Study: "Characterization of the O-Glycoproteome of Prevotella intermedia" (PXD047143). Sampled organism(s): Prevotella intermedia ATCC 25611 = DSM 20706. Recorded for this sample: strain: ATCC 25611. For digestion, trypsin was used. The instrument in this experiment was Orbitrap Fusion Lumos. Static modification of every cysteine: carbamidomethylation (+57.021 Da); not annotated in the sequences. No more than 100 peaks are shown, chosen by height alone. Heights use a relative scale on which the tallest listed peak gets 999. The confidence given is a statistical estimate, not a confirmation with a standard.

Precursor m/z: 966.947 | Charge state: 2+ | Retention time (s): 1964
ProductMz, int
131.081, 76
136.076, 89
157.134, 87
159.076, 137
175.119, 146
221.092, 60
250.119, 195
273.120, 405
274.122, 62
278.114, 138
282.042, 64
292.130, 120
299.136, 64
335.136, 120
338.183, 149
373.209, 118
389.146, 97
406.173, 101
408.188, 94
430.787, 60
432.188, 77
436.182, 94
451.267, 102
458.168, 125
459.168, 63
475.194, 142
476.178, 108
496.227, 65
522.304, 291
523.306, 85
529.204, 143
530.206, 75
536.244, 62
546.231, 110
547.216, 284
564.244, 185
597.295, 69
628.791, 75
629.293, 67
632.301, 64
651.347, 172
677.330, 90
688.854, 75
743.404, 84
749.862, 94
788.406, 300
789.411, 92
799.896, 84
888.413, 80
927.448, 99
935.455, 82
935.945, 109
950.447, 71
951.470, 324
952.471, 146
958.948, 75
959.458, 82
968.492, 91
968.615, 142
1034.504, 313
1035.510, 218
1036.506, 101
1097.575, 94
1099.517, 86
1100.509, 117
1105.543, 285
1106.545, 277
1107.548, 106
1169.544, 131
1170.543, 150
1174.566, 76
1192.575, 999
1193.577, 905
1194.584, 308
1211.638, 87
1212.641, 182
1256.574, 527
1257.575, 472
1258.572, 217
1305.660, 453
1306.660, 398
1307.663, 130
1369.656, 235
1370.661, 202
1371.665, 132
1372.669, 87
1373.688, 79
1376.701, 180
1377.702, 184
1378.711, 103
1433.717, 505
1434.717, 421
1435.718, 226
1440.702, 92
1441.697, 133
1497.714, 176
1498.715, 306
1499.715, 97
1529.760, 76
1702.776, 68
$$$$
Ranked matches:
* SANYGAISAM[+15.9949]YHEALYR (confidence 0.99)
Formula: C85H125N23O27S | Calculated monoisotopic mass: 1931.8836 Da | Matched intensity: 79% | Bond coverage: 14 of 16 | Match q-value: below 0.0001 | Measured neutral mass: 1931.879 Da
Ion assignments: 175.119 -> y1, 338.183 -> y2, 451.267 -> y3, 522.304 -> y4, 651.347 -> y5, 788.406 -> y6, 951.470 -> y7, 1169.544 -> y9, 1256.574 -> y10, 628.791 -> y10++, 1369.656 -> y11, 1440.702 -> y12, 1497.714 -> y13, 159.076 -> b2, 273.120 -> b3, 436.182 -> b4, 564.244 -> b6, 677.330 -> b7, 1034.504 -> y8-CH4SO, 1105.543 -> y9-CH4SO, 1192.575 -> y10-CH4SO, 1305.660 -> y11-CH4SO, 1376.701 -> y12-CH4SO, 1433.717 -> y13-CH4SO, 475.194 -> b5-H2O, 476.178 -> b5-NH3, 546.231 -> b6-H2O, 547.216 -> b6-NH3, 131.081 -> a2, 408.188 -> a4, 536.244 -> a6, 292.130 -> int. YGA, 335.136 -> int. NYG, 406.173 -> int. ANYG, 136.076 -> imm Y, 274.122 -> b3 13C, 523.306 -> y4 13C, 629.293 -> y10++ 13C, 789.411 -> y6 13C, 952.471 -> y7 13C, 1035.510 -> y8-CH4SO 13C, 1036.506 -> y8-CH4SO 13C2, 1106.545 -> y9-CH4SO 13C, 1107.548 -> y9-CH4SO 13C2, 1170.543 -> y9 13C, 1193.577 -> y10-CH4SO 13C, 1194.584 -> y10-CH4SO 13C2, 1257.575 -> y10 13C, 1258.572 -> y10 13C2, 1306.660 -> y11-CH4SO 13C, 1307.663 -> y11-CH4SO 13C2, 1370.661 -> y11 13C, 1371.665 -> y11 13C2, 1372.669 -> y11 13C3, 1377.702 -> y12-CH4SO 13C, 1378.711 -> y12-CH4SO 13C2, 1434.717 -> y13-CH4SO 13C, 1435.718 -> y13-CH4SO 13C2, 1441.697 -> y12 13C, 1498.715 -> y13 13C, 1499.715 -> y13 13C2